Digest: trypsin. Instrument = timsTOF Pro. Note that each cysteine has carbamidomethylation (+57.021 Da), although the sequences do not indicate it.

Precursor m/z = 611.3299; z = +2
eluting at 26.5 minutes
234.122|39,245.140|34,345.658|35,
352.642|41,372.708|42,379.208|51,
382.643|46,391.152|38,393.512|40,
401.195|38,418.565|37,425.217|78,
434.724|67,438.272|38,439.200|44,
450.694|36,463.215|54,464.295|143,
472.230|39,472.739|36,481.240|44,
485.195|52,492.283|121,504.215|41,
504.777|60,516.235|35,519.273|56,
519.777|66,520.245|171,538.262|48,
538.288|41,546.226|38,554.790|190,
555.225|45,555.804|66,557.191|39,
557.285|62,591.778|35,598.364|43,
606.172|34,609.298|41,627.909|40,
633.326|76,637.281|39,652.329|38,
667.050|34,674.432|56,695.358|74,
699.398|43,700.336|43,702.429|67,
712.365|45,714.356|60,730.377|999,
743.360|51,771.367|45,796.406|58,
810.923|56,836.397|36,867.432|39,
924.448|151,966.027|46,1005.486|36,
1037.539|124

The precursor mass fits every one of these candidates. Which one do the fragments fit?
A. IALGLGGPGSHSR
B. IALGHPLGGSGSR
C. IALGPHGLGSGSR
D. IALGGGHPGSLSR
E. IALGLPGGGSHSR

Best fit: B
Series b and y, matched ions: 5 for A, 10 for B, 6 for C, 5 for D and 5 for E.

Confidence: very high
Annotation:
* 463.215 = y5
* 520.245 = y6
* 633.326 = y7
* 730.377 = y8
* 867.432 = y9
* 924.448 = y10
* 1037.539 = y11
* 519.273 = y11^2
* 554.790 = y12^2
* 492.283 = b5
* 702.429 = b7
* 712.365 = y8-18
* 425.217 = y9-18^2
* 464.295 = a5
* 674.432 = a7
* 379.208 = int ALGH
* 519.777 = y11^2 iso1